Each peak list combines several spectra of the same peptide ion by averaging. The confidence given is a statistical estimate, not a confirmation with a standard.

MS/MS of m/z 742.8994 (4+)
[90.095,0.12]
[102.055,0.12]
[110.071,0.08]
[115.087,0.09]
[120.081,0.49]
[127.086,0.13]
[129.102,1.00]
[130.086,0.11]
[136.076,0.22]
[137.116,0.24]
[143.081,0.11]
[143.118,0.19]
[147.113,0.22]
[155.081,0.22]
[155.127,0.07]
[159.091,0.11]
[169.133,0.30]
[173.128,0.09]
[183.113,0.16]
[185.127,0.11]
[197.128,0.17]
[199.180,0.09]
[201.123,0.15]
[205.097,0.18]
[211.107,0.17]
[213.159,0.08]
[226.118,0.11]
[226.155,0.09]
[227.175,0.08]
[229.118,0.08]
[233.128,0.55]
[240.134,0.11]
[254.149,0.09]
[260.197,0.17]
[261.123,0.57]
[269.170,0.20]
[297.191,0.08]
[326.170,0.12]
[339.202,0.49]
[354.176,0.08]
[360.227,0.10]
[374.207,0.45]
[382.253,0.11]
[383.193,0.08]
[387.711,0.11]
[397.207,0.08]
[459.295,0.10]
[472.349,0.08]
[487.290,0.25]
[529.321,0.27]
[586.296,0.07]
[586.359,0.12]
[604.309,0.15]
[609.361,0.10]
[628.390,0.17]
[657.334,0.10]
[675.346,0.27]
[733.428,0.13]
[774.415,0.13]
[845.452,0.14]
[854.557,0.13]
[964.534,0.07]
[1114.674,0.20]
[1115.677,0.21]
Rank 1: FGVSAAAAVAVAAGPVEAAEEK(+8)TEFDVILK 90%
Modified residues: a heavy SILAC label on K22; Formula: C128[13C]6H214N30[15N]2O43; Theoretical neutral mass: 2967.5685 Da; Bond coverage: 9 of 29; Protein's organism: Escherichia coli; Residues whose order the peaks leave open: F1-G2, V3-A7, V11-K22, T23-D26, V27-I28
Peak annotations: {"102.055": "immonium E", "120.081": "immonium F", "129.102": "y1-H2O", "130.086": "y1-NH3", "147.113": "y1", "205.097": "b2", "260.197": "y2", "472.349": "y4", "586.296": "b7-H2O", "604.309": "b7", "657.334": "b8-H2O", "675.346": "b8", "774.415": "b9", "845.452": "b10", "964.534": "y8"}

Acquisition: This sample is of Escherichia coli origin. Peptides were fragmented with HCD.